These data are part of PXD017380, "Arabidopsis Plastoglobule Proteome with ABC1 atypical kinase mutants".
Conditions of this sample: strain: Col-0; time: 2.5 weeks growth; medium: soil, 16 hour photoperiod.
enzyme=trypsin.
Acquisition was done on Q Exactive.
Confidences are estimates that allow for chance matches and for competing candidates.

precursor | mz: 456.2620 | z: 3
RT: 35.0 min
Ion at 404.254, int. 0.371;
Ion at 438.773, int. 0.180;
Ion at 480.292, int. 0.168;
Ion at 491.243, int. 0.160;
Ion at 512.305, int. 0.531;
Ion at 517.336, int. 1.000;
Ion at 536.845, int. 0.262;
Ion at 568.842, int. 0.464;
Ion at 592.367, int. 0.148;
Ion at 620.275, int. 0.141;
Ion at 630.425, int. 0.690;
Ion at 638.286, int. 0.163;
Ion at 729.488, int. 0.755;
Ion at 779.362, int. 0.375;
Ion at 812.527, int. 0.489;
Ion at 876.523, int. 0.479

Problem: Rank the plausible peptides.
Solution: TELFM(ox)VLIEKK
Estimated probability: 99%

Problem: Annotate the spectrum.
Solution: 517.34 -> y4 | 729.49 -> y6 | 630.43 -> y5 | 512.31 -> y8²⁺ | 812.53 -> y7-CH4SO | 876.52 -> y7 | 568.84 -> y9²⁺ | 404.25 -> y3 | 536.85 -> y9-CH4SO²⁺ | 438.77 -> y7²⁺ | 638.29 -> b5 | 491.24 -> b4 | 620.28 -> b5-H2O

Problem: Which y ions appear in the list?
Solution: y3, y4, y5, y6, y7, y8 and y9.